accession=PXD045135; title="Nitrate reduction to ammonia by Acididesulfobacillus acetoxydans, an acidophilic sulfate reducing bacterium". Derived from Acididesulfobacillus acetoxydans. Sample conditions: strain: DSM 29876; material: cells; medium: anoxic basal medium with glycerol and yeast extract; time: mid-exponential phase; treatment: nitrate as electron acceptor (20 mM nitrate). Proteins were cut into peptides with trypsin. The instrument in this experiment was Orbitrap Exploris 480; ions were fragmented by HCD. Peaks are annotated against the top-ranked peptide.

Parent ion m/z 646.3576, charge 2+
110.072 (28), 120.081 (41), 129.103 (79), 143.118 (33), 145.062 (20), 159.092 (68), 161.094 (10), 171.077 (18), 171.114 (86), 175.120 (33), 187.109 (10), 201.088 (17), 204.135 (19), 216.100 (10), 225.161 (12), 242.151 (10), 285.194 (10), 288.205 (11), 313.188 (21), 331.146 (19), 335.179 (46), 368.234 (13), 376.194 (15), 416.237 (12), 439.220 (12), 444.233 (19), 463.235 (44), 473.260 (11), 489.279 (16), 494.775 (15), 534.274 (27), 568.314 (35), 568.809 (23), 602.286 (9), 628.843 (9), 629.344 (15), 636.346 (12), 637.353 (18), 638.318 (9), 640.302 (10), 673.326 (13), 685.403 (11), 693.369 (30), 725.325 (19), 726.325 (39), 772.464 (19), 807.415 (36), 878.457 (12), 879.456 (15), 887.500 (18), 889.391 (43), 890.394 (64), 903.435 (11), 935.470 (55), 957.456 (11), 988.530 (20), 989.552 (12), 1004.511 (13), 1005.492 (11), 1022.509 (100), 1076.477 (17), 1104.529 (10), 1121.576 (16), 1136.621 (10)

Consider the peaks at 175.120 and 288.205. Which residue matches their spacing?
The spacing comes out at 113.085. That corresponds to leucine or isoleucine (L/I), residue mass 113.084.

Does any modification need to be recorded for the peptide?
Modifications to report: none.

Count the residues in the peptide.
The peptide has 12 residues.

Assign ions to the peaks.
y1 +R = 175.120, y2 +L = 288.205, y7 = 772.464, y8 +D = 887.500, y9 2+ +T = 494.775, y10 2+ +F = 568.314, b10 = 1004.511, a2 = 129.103, prec-H2O 2+ = 637.353, imm F = 120.081

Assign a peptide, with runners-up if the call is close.
  GVFTDGEKAVLR	confident, 99%
Likely interfering peptide: TSAEMVAYYEK/2 at m/z 646.30, with y3 = 439.220, y4 = 602.286, y5 = 673.326, y7 = 903.435